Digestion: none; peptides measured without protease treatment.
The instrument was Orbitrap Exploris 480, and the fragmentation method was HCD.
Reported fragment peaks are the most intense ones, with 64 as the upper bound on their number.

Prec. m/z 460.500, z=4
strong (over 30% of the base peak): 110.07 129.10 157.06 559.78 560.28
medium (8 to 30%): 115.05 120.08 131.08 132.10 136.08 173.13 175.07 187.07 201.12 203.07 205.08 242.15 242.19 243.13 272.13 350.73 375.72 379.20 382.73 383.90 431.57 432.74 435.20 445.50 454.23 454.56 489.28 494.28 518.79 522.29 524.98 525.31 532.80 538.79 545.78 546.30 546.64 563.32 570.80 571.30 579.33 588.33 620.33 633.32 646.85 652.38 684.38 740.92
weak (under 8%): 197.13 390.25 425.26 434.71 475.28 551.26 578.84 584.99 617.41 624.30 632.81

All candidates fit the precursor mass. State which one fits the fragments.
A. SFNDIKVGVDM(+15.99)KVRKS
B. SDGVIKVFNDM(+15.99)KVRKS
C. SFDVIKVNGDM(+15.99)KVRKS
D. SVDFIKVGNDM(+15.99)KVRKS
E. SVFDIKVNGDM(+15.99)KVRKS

B, peptide SDGVIKVFNDM(+15.99)KVRKS.

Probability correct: 99%
Annotation: 390.25 = y3, 617.41 = y5, 382.73 = y6^2, 570.80 = y9^2, 620.33 = y10^2, 684.38 = y11^2, 740.92 = y12^2, 494.28 = y12^3, 203.07 = b2, 350.73 = y6-CH4SO^2, 538.79 = y9-CH4SO^2, 588.33 = y10-CH4SO^2, 652.38 = y11-CH4SO^2, 454.23 = b5-H2O, 175.07 = a2, 120.08 = immonium F, 571.30 = y9^2 isotope